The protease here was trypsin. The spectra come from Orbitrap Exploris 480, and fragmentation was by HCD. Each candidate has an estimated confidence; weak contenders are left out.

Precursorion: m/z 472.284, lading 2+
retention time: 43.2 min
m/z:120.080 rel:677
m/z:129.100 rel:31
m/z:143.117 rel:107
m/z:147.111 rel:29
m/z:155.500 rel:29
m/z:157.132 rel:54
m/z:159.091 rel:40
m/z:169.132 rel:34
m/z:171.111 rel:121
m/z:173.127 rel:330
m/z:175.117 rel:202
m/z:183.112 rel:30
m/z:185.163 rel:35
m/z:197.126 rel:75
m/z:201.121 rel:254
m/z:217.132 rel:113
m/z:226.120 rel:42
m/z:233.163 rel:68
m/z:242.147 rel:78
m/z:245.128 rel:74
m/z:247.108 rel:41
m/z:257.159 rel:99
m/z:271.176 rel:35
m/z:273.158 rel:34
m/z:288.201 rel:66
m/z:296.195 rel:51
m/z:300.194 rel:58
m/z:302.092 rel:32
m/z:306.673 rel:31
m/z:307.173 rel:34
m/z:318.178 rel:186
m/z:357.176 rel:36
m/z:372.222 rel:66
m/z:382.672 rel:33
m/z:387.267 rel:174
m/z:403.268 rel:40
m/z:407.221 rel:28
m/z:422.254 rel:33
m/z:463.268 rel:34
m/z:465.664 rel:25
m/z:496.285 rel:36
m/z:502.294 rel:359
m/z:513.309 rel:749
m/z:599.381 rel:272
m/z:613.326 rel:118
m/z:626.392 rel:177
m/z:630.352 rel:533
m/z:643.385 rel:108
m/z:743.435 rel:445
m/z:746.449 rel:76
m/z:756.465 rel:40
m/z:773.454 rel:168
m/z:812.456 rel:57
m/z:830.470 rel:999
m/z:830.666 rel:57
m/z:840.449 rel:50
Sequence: LSLQDVLR (confidence 99%)
Elemental formula: C41H74N12O13; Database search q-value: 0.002; Measured neutral mass: 942.553 Da; Residues the ladder does not order: none
Assignments: 830.47 = y7, 630.35 = y5, 743.44 = y6, 502.29 = y4, 173.13 = a2, 201.12 = b2, 175.12 = y1, 387.27 = y3, 613.33 = y5-NH3, 242.15 = LQ internal, 288.20 = y2, 372.22 = y6++, 812.46 = y7-H2O, 296.20 = b3-H2O, 357.18 = LQD internal, 271.18 = y2-NH3, 463.27 = parent-H2O++, 306.67 = y5-H2O++, 183.11 = b2-H2O, 407.22 = y7-NH3++